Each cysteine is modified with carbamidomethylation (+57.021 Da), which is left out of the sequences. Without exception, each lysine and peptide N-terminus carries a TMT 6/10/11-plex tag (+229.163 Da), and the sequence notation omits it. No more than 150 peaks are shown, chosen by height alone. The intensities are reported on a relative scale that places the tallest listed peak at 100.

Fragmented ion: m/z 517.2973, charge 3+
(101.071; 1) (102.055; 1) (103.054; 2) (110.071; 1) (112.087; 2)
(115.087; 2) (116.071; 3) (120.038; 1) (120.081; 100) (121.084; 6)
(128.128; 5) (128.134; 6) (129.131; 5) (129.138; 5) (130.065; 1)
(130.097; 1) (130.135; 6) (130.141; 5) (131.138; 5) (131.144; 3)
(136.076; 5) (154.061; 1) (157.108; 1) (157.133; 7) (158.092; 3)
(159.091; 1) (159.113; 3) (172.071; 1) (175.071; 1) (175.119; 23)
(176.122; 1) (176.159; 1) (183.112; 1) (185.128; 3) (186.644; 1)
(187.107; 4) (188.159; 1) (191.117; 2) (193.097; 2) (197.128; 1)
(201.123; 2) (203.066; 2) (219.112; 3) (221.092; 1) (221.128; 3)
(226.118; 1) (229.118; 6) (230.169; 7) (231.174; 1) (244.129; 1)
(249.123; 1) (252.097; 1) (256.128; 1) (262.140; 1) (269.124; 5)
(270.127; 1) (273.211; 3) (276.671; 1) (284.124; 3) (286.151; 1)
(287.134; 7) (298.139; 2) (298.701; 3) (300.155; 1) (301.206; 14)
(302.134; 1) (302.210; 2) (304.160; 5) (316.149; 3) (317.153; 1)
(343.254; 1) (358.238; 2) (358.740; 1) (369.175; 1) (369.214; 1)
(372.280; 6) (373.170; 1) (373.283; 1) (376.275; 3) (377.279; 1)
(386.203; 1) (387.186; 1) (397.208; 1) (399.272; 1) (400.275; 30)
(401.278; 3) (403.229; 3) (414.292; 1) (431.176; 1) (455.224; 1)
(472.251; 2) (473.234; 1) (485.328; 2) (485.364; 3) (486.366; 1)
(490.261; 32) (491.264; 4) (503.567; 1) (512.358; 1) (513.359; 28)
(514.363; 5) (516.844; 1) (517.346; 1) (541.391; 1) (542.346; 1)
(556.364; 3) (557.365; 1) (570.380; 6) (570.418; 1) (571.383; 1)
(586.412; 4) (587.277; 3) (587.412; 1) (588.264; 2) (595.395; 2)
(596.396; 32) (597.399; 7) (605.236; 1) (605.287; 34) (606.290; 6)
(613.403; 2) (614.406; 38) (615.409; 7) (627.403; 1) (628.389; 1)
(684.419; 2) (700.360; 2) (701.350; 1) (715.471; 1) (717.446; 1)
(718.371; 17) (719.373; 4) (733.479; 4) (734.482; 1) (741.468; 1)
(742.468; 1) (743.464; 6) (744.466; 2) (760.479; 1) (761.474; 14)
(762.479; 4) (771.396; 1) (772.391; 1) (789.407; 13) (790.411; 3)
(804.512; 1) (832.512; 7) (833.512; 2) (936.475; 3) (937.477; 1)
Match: AVLTFALDSVER
Estimated confidence: 99%
Modified residues: only the fixed ones
Elemental formula: C67[13C]4H117N16[15N]O21
Error: -0.9 ppm
Matched intensity: 89%
Protein: Exosome complex component RRP46 (EXOSC5, Q9NQT4)
Residues: 179-190
Organism: Homo sapiens
Observed mass: 1548.870 Da
Annotated peaks:
* 102.055 = E immonium
* 112.087 = R-NH3 immonium
* 120.081 = F immonium
* 121.084 = F immonium M+1
* 128.128 = reporter ion
* 128.134 = reporter ion
* 129.131 = reporter ion
* 129.138 = reporter ion
* 130.135 = reporter ion
* 130.141 = reporter ion
* 131.138 = reporter ion
* 131.144 = reporter ion
* 157.108 = y1-H2O
* 157.133 = internal AL-CO
* 158.092 = y1-NH3
* 159.113 = internal SV-CO
* 175.071 = internal DS-CO
* 175.119 = y1
* 176.122 = y1 M+1
* 185.128 = internal AL
* 187.107 = internal SV
* 191.117 = internal FA-CO
* 201.123 = internal LD-CO
* 203.066 = internal DS
* 219.112 = internal FA
* 221.128 = internal TF-CO
* 229.118 = internal LD
* 230.169 = intact tag
* 231.174 = intact tag M+1
* 249.123 = internal TF
* 273.211 = a1
* 284.124 = internal DSV-H2O
* 286.151 = y2-H2O
* 287.134 = y2-NH3
* 298.139 = internal LDS-H2O
* 300.155 = internal ALD
* 301.206 = b1
* 302.134 = internal DSV
* 302.210 = b1 M+1
* 304.160 = y2
* 316.149 = internal LDS
* 317.153 = internal LDS M+1
* 372.280 = a2
* 373.283 = a2 M+1
* 386.203 = y3-NH3
* 387.186 = internal ALDS
* 400.275 = b2
* 401.278 = b2 M+1
* 403.229 = y3
* 431.176 = internal DSVE
* 472.251 = y4-H2O
* 473.234 = y4-NH3
* 485.364 = a3
* 486.366 = a3 M+1
* 490.261 = y4
* 491.264 = y4 M+1
* 513.359 = b3
* 514.363 = b3 M+1
* 586.412 = a4
* 587.277 = y5-H2O
* 587.412 = a4 M+1
* 588.264 = y5-NH3
* 596.396 = b4-H2O
* 597.399 = b4-H2O M+1
* 605.287 = y5
* 606.290 = y5 M+1
* 614.406 = b4
* 615.409 = b4 M+1
* 700.360 = y6-H2O
* 701.350 = y6-NH3
* 718.371 = y6
* 719.373 = y6 M+1
* 733.479 = a5
* 734.482 = a5 M+1
* 743.464 = b5-H2O
* 744.466 = b5-H2O M+1
* 761.474 = b5
* 762.479 = b5 M+1
* 771.396 = y7-H2O
* 789.407 = y7
* 790.411 = y7 M+1
* 804.512 = a6
* 832.512 = b6
* 833.512 = b6 M+1
* 936.475 = y8
* 937.477 = y8 M+1

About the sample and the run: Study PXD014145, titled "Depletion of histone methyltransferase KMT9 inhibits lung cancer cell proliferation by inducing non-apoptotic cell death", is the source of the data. organism=Homo sapiens. The sample: strain: A549; material: cells; time: 3 days after transfection; medium: DMEM with 10% fetal calf serum; mixed conditions: siControl and siKMT9alpha knock-down, 4 replicates each. Protein digestion was performed with trypsin. Spectra were acquired by HCD fragmentation; the instrument was Q Exactive.